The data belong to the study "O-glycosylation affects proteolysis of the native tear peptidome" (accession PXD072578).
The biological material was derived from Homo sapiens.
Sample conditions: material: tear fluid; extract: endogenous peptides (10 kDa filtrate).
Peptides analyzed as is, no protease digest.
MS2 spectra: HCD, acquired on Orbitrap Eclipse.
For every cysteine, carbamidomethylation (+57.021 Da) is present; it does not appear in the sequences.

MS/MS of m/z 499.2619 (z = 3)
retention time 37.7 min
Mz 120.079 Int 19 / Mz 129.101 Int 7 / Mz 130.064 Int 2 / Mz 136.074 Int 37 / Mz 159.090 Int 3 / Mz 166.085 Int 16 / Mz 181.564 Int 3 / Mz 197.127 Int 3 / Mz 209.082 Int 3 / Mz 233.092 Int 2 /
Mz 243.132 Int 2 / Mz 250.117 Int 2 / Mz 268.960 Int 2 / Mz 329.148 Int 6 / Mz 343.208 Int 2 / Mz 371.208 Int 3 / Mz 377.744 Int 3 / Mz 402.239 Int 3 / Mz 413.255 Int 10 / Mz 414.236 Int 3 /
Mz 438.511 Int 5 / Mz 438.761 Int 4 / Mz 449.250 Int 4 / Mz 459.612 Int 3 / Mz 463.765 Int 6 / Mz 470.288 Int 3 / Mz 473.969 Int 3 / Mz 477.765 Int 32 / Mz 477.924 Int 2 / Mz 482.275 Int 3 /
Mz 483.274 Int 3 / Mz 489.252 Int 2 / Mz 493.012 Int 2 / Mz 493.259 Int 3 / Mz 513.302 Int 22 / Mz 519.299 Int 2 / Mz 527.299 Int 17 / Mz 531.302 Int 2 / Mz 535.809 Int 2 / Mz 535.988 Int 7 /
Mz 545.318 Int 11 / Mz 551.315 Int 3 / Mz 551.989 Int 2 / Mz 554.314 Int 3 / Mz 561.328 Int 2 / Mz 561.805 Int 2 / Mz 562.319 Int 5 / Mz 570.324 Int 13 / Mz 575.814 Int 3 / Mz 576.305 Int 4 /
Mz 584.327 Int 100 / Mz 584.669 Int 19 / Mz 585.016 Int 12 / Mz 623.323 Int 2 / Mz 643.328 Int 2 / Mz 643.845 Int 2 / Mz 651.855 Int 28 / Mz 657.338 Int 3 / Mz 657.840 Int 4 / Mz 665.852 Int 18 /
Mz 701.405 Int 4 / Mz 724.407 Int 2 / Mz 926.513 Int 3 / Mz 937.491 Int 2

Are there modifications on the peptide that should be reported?
No, nothing to report.

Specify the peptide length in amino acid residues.
13 residues.

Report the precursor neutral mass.
M = (m/z − 1.00728) × 3 = 1494.764 Da.

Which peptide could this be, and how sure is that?
RARQQTVGGVNYF
Probability correct: 99%
Other possibilities: none close

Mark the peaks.
166.085 is y(1), 329.148 is y(2), 371.208 is b(6)^2, 449.250 is b(8)^2, 477.765 is b(9)^2, 527.299 is b(10)^2, 584.327 is b(11)^2, 665.852 is b(12)^2, 937.491 is b(9)-NH3, 575.814 is b(11)-NH3^2, 657.338 is b(12)-NH3^2, 493.259 is parent-H2O^3, 120.079 is imm. F, 136.074 is imm. Y, 657.840 is b(12)-NH3^2 M+1

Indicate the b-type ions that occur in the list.
b6, b8, b9, b10, b11 and b12.